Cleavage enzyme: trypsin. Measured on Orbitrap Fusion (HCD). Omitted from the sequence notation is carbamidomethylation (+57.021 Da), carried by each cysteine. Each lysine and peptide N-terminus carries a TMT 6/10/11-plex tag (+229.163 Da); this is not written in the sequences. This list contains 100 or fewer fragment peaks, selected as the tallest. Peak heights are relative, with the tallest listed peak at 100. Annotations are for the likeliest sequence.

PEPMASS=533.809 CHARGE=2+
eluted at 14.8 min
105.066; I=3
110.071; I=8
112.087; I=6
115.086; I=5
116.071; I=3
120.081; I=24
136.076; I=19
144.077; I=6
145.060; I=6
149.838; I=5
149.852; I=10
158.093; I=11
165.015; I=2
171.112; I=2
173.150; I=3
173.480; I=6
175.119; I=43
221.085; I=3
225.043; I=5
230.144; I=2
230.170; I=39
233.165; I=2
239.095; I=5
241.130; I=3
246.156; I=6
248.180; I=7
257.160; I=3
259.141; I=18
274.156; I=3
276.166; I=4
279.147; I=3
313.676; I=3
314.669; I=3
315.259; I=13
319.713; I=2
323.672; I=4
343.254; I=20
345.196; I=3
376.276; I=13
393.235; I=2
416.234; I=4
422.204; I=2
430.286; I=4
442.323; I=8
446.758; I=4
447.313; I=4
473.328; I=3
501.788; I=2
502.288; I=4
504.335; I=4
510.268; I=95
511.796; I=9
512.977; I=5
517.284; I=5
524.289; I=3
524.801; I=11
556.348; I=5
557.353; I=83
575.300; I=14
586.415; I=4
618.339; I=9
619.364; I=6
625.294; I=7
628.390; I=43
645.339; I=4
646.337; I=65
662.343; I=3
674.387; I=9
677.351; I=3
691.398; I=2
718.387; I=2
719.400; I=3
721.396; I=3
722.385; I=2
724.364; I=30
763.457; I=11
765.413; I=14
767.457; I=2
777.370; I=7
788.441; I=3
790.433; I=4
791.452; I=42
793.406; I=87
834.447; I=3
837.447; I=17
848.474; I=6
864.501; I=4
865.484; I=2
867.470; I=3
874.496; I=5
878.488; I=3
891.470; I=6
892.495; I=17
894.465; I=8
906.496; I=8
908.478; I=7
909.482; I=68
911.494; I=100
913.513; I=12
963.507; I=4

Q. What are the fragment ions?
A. 112.087 is imm R-NH3, 136.076 is imm Y, 158.093 is y1-NH3, 175.119 is y1, 230.170 is whole tag, 259.141 is y2-NH3, 276.166 is y2, 315.259 is a1, 343.254 is b1, 422.204 is y3-NH3, 442.323 is b2, 510.268 is y4, 524.801 is prec-H2O^2+, 557.353 is b3, 625.294 is y5, 628.390 is b4, 724.364 is y6, 763.457 is a5, 791.452 is b5, 864.501 is a6, 874.496 is b6-H2O, 892.495 is b6

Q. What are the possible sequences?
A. IVDAYTR, probability 98%

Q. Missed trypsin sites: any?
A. Zero missed sites.

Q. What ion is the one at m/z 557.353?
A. The peak at m/z 557.353 belongs to b3, i.e. the first 3 residues (IVD), charge 1+.